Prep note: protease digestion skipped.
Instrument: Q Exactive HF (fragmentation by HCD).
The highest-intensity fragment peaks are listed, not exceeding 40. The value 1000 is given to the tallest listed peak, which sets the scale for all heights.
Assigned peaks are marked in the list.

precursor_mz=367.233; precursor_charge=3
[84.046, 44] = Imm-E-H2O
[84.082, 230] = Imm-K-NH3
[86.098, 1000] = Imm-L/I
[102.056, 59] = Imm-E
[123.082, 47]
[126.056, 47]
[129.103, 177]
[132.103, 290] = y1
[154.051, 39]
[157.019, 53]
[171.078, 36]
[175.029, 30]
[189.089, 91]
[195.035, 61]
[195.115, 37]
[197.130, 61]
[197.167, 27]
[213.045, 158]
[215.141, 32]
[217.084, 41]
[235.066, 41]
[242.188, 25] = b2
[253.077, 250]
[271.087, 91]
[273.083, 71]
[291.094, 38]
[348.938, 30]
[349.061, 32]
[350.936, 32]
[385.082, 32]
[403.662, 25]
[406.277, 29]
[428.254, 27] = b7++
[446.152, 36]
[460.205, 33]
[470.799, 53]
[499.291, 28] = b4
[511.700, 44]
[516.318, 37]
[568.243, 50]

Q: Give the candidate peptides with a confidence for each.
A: KLQEKVELL [confident, 99%]

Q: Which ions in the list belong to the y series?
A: y1.

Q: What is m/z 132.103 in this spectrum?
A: The signal at m/z 132.103 is annotated y1: the last residue (L), charge 1+.

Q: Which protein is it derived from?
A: E3 ubiquitin-protein ligase BRE1A (RNF20, Q5VTR2), residues 194 to 202.

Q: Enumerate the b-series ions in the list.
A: b2, b4 and b7.